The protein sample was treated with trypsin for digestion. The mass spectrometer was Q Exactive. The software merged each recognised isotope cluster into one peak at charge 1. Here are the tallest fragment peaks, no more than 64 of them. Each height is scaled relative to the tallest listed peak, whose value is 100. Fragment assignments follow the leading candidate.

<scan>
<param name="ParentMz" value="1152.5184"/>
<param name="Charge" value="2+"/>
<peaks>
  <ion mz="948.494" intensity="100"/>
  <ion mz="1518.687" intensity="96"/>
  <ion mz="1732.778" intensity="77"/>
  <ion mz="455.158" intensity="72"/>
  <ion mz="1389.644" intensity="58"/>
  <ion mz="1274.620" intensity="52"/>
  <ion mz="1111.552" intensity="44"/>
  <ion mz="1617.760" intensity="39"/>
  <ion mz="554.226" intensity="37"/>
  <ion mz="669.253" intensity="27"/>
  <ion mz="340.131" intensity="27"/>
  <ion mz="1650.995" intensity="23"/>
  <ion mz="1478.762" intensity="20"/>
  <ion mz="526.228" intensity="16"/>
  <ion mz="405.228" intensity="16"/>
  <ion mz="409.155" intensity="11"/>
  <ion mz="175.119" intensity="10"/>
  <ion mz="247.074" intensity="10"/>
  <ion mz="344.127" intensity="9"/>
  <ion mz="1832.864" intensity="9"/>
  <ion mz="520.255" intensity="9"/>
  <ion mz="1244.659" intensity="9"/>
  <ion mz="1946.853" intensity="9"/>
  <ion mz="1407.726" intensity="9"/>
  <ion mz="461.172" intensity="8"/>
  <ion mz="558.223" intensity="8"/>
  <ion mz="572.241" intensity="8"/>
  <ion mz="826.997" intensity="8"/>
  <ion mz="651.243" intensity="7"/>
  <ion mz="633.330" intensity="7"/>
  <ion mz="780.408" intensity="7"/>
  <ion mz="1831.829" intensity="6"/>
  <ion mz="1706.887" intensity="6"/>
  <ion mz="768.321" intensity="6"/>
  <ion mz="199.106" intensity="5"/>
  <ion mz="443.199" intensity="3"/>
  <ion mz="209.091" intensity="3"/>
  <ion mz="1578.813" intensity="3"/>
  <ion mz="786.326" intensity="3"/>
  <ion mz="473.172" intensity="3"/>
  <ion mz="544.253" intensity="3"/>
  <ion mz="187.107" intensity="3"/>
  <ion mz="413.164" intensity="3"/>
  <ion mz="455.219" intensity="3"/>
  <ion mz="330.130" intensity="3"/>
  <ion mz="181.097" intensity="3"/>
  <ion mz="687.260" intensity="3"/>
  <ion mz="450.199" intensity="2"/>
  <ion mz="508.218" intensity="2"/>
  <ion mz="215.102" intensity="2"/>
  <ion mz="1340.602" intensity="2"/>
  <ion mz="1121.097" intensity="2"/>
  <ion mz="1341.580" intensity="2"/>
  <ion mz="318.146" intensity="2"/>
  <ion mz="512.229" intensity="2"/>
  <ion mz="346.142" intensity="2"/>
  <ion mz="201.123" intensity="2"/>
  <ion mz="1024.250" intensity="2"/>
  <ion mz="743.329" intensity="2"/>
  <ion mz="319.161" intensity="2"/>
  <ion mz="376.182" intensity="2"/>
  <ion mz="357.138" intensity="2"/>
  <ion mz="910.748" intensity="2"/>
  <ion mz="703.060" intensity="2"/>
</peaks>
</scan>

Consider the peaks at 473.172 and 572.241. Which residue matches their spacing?
They sit 99.069 apart, and that matches valine (V) (residue mass 99.068).

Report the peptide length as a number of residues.
Residues: 19.

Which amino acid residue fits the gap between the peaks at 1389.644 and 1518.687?
Subtraction gives 129.043, which matches the residue mass of glutamate (E) (129.043).

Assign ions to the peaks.
- 948.49: y8
- 1518.69: y12
- 1732.78: y14
- 455.16: b4-H2O
- 1389.64: y11
- 1274.62: y10
- 1111.55: y9
- 1617.76: y13
- 554.23: b5-H2O
- 669.25: b6-H2O
- 340.13: b3-H2O
- 405.23: y3
- 175.12: y1
- 247.07: internal MD
- 344.13: internal PMD
- 520.26: y4
- 1946.85: y16
- 461.17: internal MDVD
- 558.22: internal PMDVD
- 572.24: b5
- 633.33: y5
- 780.41: y6
- 1831.83: y15
- 768.32: b7-H2O
- 199.11: a2
- 209.09: b2-H2O
- 786.33: b7
- 473.17: b4
- 187.11: internal DV-CO
- 330.13: internal DVD
- 687.26: b6
- 215.10: internal DV
- 346.14: internal MDV
- 376.18: internal FLD

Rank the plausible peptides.
1) EPMDVDVEDYYPAFLDMVR	99%

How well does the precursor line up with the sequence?
By calculation the m/z is 1152.5136, which means an error of +4.2 ppm.

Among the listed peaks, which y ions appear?
y1, y3, y4, y5, y6, y8, y9, y10, y11, y12, y13, y14, y15 and y16.

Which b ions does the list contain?
b4, b5, b6 and b7.

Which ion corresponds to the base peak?
m/z: 948.494 | Ion: y8 | Description: the last 8 residues (PAFLDMVR), charge 1+